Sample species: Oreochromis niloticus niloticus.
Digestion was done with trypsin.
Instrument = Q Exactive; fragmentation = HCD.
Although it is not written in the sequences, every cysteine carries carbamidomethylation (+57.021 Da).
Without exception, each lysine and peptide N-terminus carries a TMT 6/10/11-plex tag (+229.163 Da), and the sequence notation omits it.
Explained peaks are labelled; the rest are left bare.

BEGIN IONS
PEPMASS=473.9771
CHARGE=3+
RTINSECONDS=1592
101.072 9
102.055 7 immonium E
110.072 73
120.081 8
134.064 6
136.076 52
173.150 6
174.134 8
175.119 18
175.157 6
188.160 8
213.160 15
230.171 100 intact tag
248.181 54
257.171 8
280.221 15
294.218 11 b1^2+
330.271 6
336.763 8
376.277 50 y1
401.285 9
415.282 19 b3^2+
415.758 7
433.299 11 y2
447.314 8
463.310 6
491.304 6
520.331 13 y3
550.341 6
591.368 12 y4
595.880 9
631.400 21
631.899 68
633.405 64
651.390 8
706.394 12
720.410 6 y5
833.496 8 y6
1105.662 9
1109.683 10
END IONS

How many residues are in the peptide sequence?
7 residues in total.

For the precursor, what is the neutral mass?
By the relation M = (m/z − 1.00728) × 3, M is 1418.909 Da.

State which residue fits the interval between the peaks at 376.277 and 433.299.
They sit 57.022 apart, and that matches glycine (G) (residue mass 57.021).

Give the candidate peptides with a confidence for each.
KLEASGK
Posterior probability: 99%

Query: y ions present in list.
y1, y2, y3, y4, y5 and y6.

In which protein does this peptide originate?
Splicing factor Cactin (CACTIN, I3JVH4), residues 468 to 474.